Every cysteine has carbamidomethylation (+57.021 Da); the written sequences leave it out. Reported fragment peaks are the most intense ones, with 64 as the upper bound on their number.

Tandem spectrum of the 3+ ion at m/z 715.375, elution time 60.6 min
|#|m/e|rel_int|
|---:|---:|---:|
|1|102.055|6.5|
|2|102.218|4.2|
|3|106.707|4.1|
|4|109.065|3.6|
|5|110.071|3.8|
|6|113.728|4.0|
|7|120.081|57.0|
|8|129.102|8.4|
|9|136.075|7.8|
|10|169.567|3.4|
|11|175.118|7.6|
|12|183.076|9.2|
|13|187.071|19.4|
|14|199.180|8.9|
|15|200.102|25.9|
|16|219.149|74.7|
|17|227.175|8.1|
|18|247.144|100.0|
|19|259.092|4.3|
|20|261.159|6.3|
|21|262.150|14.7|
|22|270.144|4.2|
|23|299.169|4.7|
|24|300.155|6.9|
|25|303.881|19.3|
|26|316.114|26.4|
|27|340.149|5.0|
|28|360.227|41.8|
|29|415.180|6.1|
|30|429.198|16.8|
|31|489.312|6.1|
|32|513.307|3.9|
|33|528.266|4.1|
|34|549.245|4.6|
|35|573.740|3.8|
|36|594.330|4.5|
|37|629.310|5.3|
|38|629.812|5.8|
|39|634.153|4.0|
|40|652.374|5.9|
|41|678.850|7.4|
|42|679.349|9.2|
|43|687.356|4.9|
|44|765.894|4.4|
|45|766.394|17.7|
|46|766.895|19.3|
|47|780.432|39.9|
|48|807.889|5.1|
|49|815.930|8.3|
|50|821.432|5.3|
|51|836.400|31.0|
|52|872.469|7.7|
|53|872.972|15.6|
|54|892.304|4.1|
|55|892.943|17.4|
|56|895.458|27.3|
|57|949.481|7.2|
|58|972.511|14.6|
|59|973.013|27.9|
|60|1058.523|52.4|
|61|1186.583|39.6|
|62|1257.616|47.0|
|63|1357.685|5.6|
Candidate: VFLLGEEVAQYDGAYKVSR
Match confidence: 99%
Mods: none; Matched intensity: 77%; Cleavages seen: 14 of 18; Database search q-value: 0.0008; Source protein: Pyruvate dehydrogenase E1 component subunit beta, mitochondrial (PDHB, P11177); Precursor neutral mass: 2143.103 Da; Stretches of unproven order: V1-F2, G13-A14, K16-V17
Peak identities: 247.144 is b2, 219.149 is a2, 120.081 is Imm-F, 1058.523 is y9, 1257.616 is y11, 360.227 is b3, 780.432 is y7, 1186.583 is y10, 836.400 is y15++, 895.458 is y8, 316.114 is internal-GEE, 200.102 is internal-AQ, 187.071 is internal-GE, 892.943 is y16++, 429.198 is internal-LGEE, 262.150 is y2, 679.349 is y12++ isotope, 199.180 is internal-LL-CO, 227.175 is internal-LL, 136.075 is Imm-Y, 175.118 is y1, 678.850 is y12++, 949.481 is y17++, 300.155 is internal-LGE, 102.055 is Imm-E, 261.159 is internal-FL, 489.312 is y4, 415.180 is internal-GEEV, 652.374 is y5, 629.812 is y11++ isotope, 629.310 is y11++, 807.889 is y14++, 299.169 is internal-VAQ, 259.092 is internal-EE

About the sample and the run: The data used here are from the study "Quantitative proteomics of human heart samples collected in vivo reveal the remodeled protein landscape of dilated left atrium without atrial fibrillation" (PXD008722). The sample was prepared from Homo sapiens. Sample details: material: right atrium biopsy; clinical group: mitral valve regurgitation; fraction: 3. Cleaved with trypsin. Acquisition: HCD on Q Exactive.